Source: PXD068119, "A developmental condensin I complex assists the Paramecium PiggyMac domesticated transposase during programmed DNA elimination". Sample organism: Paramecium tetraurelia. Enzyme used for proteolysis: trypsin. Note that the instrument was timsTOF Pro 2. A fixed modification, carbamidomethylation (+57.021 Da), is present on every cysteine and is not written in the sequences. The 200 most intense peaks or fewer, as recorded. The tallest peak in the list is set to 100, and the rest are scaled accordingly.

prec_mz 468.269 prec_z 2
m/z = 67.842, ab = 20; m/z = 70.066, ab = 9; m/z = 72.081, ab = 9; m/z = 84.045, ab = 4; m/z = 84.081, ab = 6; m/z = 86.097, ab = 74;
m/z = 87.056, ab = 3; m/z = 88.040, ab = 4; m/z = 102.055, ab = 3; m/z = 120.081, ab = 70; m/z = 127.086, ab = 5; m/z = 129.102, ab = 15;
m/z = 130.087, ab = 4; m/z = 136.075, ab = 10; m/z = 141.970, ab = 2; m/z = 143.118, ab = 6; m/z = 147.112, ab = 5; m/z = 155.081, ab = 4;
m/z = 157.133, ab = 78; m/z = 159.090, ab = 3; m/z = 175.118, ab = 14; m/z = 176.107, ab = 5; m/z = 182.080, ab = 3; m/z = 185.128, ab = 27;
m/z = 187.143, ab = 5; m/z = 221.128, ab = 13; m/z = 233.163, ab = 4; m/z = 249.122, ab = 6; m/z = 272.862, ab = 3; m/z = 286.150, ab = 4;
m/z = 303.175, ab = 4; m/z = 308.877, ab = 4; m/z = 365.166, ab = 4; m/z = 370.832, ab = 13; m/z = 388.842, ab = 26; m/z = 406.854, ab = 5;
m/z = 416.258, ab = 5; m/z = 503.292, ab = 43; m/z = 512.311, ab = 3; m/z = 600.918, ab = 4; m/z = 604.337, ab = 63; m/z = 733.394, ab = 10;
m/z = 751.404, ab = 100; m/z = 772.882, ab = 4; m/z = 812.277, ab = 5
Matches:
#1 ALFTSLQR (0.99)
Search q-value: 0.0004
Matched peaks:
  84.045 imm(Q-NH3)
  86.097 imm(L/I)
  120.081 imm(F)
  157.133 a2
  175.118 y1
  185.128 b2
  221.128 internal FT-CO
  249.122 internal FT
  286.150 y2-NH3
  303.175 y2
  416.258 y3
  503.292 y4
  604.337 y5
  733.394 y6-H2O
  751.404 y6